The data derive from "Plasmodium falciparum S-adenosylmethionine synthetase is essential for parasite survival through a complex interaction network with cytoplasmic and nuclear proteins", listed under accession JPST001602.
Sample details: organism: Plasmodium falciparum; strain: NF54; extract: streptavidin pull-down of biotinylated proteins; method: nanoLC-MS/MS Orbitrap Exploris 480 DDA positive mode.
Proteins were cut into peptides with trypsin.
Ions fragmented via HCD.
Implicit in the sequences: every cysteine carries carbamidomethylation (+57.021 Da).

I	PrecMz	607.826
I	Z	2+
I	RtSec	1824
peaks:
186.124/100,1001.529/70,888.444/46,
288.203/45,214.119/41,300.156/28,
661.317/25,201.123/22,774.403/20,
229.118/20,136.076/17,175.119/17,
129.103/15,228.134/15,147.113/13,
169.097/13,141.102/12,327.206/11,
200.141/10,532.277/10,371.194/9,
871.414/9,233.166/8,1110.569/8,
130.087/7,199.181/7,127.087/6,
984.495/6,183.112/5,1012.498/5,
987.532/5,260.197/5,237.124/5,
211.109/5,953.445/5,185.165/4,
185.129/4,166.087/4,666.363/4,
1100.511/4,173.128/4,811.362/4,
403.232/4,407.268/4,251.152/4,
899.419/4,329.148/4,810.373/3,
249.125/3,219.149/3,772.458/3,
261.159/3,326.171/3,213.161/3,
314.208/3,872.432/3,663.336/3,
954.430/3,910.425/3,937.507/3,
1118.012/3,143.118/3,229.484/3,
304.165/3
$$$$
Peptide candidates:
- NVLNIEEDIR 99%
Mods: none
Molecular formula: C51H87N15O19
Calculated mass: 1213.6303 Da
Matched intensity: 65%
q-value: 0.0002
Neutral mass: 1213.637 Da
What each peak is:
- 186.124: a2
- 1001.529: y8
- 888.444: y7
- 288.203: y2
- 214.119: b2
- 661.317: y5
- 201.123: DI-CO internal
- 774.403: y6
- 229.118: DI internal
- 175.119: y1
- 228.134: LN internal
- 327.206: b3
- 200.141: LN-CO internal
- 532.277: y4
- 871.414: y7-NH3
- 984.495: y8-NH3
- 185.165: VL-CO internal
- 403.232: y3
- 213.161: VL internal
- 910.425: b8-NH3